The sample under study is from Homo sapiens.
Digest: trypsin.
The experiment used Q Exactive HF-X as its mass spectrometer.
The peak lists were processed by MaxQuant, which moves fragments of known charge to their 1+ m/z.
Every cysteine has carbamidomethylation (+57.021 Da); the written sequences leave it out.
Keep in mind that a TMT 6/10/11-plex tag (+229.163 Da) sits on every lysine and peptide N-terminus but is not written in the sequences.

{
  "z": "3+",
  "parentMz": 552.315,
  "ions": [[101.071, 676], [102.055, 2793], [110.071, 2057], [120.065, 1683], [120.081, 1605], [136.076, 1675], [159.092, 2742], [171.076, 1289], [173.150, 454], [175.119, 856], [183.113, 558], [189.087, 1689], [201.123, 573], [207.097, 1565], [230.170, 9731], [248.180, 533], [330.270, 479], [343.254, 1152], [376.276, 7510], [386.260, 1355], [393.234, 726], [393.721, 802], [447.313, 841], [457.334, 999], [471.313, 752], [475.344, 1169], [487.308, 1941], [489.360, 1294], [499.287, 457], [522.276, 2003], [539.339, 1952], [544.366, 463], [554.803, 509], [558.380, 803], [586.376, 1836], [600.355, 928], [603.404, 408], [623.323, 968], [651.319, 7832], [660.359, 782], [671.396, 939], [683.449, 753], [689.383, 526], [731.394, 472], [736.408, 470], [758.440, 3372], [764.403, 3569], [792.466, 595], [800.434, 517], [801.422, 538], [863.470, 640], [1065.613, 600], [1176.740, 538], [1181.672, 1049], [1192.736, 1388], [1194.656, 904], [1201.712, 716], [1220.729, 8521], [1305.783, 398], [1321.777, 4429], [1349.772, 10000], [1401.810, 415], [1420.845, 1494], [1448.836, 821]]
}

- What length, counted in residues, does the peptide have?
  A total of 10 residues.

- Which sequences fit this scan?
  YEEIVKEVST (almost certain, 99%)

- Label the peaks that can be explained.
  y1 120.065, y2 207.097, y5 792.466, b1 393.234, b2 522.276, b3 651.319, b4 764.403, b5 863.470, b6 1220.729, b7 1349.772, b8 1448.836, y1-H2O 102.055, y2-H2O 189.087, a3 623.323, a4 736.408, a6 1192.736, a7 1321.777, a8 1420.845, internal VK 457.334, internal KE 487.308, internal VKE 586.376, imm. Y 136.076, intact tag 230.170

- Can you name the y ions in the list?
  y1, y2 and y5.

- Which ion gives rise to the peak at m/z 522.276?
  Peak at m/z 522.276, assigned b2: the first 2 residues (YE), charge 1+.

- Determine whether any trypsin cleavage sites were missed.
  1 missed, following K6.